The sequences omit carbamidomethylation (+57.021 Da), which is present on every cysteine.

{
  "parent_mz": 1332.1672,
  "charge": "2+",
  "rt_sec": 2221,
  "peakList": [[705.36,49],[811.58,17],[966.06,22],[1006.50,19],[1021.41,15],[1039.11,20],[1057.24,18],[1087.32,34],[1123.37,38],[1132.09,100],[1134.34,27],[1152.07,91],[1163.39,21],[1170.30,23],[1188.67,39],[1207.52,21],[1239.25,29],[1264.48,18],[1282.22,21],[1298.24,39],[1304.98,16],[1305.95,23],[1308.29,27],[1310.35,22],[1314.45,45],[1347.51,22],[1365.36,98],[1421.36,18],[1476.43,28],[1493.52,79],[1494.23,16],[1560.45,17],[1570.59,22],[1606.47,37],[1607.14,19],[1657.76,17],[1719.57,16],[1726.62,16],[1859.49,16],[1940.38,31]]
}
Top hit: SVTLPSTEEIIQGTNSSTLDSAAADR
Confidence: strong, 90%
Close rivals: n/a
Chemical formula: C109H183N31O46 | Mass error: +9.9 ppm | Explained intensity: 58% | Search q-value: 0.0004 | Residues whose order the peaks leave open: S1-V2, P5-E9, S17-L19, D20-R26
Peak assignments: {"705.36": "y7", "1006.50": "y10", "1207.52": "y12", "1308.29": "y13", "1365.36": "y14", "1493.52": "y15", "1606.47": "y16", "1719.57": "y17", "1132.09": "y22^2", "1188.67": "y23^2", "1239.25": "y24^2", "1057.24": "b10", "1170.30": "b11", "1298.24": "b12", "1570.59": "b15", "1657.76": "b16", "1347.51": "y14-H2O", "1476.43": "y15-NH3", "1039.11": "b10-H2O", "1726.62": "b17-H2O"}

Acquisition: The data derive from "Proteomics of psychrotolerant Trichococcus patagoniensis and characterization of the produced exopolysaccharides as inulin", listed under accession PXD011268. The origin of the sample is Trichococcus patagoniensis. Recorded for this sample: strain: DSM 18806T; material: cells; treatment: growth at 30 °C; extract: French press lysate, in-gel tryptic digest; fraction: gel slice a. Digested with trypsin. Recorded with CID fragmentation (instrument: LTQ Orbitrap). MS2 resolution: low (0.5 m/z tolerance).